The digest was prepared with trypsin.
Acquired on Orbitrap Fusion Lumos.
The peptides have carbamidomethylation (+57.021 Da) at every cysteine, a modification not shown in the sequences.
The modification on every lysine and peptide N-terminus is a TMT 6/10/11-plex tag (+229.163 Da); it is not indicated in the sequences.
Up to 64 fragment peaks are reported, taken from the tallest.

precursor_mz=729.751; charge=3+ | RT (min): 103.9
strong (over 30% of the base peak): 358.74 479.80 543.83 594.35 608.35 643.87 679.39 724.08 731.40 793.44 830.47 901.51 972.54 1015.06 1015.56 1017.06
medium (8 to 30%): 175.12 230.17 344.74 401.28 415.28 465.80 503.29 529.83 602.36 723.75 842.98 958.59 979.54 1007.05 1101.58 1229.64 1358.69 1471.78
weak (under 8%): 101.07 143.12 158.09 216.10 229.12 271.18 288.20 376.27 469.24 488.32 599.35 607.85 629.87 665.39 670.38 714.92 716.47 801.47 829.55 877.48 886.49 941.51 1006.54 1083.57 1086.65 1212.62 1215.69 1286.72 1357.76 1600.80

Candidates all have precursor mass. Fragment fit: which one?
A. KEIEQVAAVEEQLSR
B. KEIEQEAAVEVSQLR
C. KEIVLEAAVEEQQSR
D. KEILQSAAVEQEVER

B
b and y ions with a match: 17 for A, 30 for B, 9 for C and 9 for D.

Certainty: 0.99
Peak identities:
imm. Q 101.07
y1-17 158.09
y1 175.12
SQ internal 216.10
VE internal 229.12
whole tag 230.17
y2-17 271.18
y2 288.20
b2^2+ 358.74
b3^2+ 415.28
b4^2+ 479.80
y4 503.29
b5^2+ 543.83
b6-18^2+ 599.35
y5 602.36
b6^2+ 608.35
b7^2+ 643.87
b8-18^2+ 670.38
b8^2+ 679.39
b2 716.47
precursor-18^3+ 723.75
precursor-17^3+ 724.08
y6 731.40
b10^2+ 793.44
b3 829.55
y7 830.47
b11^2+ 842.98
b12-18^2+ 877.48
b12^2+ 886.49
y8 901.51
b13-18^2+ 941.51
b4 958.59
y9 972.54
y10-18 1083.57
b5 1086.65
y10 1101.58
y11-17 1212.62
b6 1215.69
y11 1229.64
b7 1286.72
b8 1357.76
y12 1358.69
y13 1471.78
y14 1600.80